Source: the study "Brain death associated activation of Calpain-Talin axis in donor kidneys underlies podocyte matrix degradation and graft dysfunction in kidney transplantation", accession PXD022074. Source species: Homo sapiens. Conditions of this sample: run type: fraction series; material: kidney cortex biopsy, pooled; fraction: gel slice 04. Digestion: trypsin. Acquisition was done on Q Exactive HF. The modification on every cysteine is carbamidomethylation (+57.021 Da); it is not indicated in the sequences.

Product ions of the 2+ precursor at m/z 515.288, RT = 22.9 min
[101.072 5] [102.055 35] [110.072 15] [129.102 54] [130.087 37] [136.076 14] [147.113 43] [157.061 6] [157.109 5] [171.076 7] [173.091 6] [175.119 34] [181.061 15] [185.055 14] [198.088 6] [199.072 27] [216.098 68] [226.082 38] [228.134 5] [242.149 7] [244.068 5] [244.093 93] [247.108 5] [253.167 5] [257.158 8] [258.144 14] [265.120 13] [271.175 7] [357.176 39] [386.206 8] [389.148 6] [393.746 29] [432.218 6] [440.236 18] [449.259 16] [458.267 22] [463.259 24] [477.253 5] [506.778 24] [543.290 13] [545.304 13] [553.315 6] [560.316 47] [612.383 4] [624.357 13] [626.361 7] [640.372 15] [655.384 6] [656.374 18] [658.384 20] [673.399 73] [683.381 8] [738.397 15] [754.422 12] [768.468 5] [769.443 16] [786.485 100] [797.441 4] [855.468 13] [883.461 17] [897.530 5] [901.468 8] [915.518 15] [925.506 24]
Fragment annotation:
* 147.11 = y1 +K
* 560.32 = y4 +RQE
* 673.40 = y5 +I
* 786.49 = y6 +L
* 393.75 = y6^2
* 915.52 = y7 +E
* 458.27 = y7^2
* 244.09 = b2 +NE
* 357.18 = b3 +L
* 626.36 = b5 +IR
* 754.42 = b6 +Q
* 883.46 = b7 +E
* 129.10 = y1-H2O
* 130.09 = y1-NH3
* 258.14 = y2-H2O
* 386.21 = y3-H2O
* 543.29 = y4-NH3
* 655.38 = y5-H2O
* 656.37 = y5-NH3
* 768.47 = y6-H2O
* 449.26 = y7-H2O^2
* 226.08 = b2-H2O
* 216.10 = a2
* 855.47 = a7
* 506.78 = p-NH3^2
* 101.07 = immonium Q
* 102.06 = immonium E
Sequence: NELIRQEK, 0.99
Chemical formula: C43H76N14O15
Calculated monoisotopic mass: 1028.5615 Da
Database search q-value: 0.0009
Measured neutral mass: 1028.561 Da
Residues whose order the peaks leave open: none